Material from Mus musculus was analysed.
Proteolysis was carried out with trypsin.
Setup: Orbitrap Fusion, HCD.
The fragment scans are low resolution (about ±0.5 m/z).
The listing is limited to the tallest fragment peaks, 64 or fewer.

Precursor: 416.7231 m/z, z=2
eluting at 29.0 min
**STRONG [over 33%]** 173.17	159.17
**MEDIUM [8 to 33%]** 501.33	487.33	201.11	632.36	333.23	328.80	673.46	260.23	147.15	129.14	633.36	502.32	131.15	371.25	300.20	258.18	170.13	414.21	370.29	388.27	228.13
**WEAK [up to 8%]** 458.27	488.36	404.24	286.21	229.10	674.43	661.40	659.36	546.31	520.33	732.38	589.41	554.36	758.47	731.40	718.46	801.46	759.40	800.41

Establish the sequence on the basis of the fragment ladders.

Precursor record: m/z 416.7231 | charge 2+ | neutral mass 831.432 Da.

y series (read from the C-terminus; start 19.018, water plus a proton):
y1 147.15: +128.13 = K/Q
y2 333.23: +186.08 = W
y3 404.24: +71.01 = A
y4 501.33: +97.09 = P
y5 632.36: +131.03 = M
y6 731.40: +99.04 = V
Last y ion to MH+: 101.04 = T

Assigned peptide TVMPAWK, theoretical mass 831.431 Da. The ladders do not distinguish K from Q.

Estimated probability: 99%
Labelled peaks: 129.14 = y1-18; 147.15 = y1; 159.17 = immonium W; 173.17 = a2; 201.11 = b2; 333.23 = y2; 404.24 = y3; 501.33 = y4; 502.32 = y4 isotope; 632.36 = y5; 731.40 = y6